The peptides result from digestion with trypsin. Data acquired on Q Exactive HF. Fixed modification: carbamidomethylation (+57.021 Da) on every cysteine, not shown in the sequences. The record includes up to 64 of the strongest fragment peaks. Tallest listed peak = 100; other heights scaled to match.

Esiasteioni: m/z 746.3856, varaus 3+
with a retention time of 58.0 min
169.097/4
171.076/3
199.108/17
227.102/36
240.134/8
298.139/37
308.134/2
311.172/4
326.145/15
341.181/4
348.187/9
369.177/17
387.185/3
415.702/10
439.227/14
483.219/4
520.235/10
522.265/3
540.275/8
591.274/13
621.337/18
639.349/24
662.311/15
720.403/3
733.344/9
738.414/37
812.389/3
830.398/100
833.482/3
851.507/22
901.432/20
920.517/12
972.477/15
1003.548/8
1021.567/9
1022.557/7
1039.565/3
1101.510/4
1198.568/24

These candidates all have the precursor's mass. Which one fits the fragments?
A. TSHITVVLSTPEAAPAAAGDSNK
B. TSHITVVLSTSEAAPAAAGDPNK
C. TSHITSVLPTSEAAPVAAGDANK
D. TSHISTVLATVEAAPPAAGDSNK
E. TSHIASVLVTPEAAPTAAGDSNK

Candidate A: TSHITVVLSTPEAAPAAAGDSNK.

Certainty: confident, 99%
Peak identities: 830.398 is y9 | 738.414 is b7 | 298.139 is int. PEA | 227.102 is int. PE | 1198.568 is y13 | 639.349 is b6 | 851.507 is b8 | 901.432 is y10 | 621.337 is b6-H2O | 369.177 is int. PEAA | 199.108 is int. TP | 972.477 is y11 | 662.311 is y7 | 326.145 is b3 | 439.227 is b4 | 591.274 is y6 | 920.517 is b9-H2O | 415.702 is y9++ | 520.235 is y5 | 733.344 is y8 | 1021.567 is b10-H2O | 348.187 is y3 | 240.134 is int. AAP | 540.275 is b5 | 483.219 is int. PAAAGD | 169.097 is int. AP | 1101.510 is y12 | 311.172 is b6-H2O++ | 522.265 is b5-H2O | 720.403 is b7-H2O | 171.076 is b2-H2O | 812.389 is y9-H2O | 833.482 is b8-H2O | 1039.565 is b10 | 308.134 is b3-H2O